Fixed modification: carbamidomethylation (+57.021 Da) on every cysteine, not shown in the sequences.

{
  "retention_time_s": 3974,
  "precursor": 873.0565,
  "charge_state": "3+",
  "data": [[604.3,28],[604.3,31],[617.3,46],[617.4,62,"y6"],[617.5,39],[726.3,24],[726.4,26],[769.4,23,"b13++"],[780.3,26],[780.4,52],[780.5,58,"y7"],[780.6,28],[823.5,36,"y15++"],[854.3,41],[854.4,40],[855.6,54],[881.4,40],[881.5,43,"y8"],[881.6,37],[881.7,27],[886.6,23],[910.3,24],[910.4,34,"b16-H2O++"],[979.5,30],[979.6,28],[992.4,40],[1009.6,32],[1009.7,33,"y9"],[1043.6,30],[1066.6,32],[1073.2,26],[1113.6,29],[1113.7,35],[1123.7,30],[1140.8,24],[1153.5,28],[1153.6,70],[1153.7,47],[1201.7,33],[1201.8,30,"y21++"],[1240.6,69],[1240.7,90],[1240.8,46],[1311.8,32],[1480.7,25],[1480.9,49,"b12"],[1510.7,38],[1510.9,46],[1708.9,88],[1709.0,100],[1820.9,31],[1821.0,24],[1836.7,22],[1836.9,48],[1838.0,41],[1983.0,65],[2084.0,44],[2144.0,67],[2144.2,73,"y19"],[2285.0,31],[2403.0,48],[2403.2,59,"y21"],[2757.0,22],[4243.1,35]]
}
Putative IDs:
- VDVCSNCHPFYTGAQTYTNVAGR (probable)
Elemental formula: C111H165N33O37S2 | Monoisotopic mass: 2616.1486 Da | Error: -0.3 ppm | Explained intensity: 19% | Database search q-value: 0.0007 | Protein match: 50S ribosomal protein L31 (rpmE, A0AAE2EJ16) | Protein positions: 37-59 | Residues whose order the peaks leave open: V1-D2, V3-C4, S5-H8, P9-T12, T18-R23

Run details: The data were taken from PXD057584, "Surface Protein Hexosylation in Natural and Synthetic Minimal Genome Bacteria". The study's record names Mycoplasmoides genitalium G37 and Mycoplasma mycoides subsp. capri str. GM12. The sample: strain: JCVI-Syn3A; material: membrane-enriched cell fraction; genotype: synthetic minimal genome; medium: SP4 medium with 3 mg/mL maltose; time: stationary phase; extract: trypsin/Lys-C digest, C18 cleanup. Proteolysis: trypsin. Instrument | LTQ Orbitrap Velos Pro. Fragment m/z values are accurate only to about 0.5.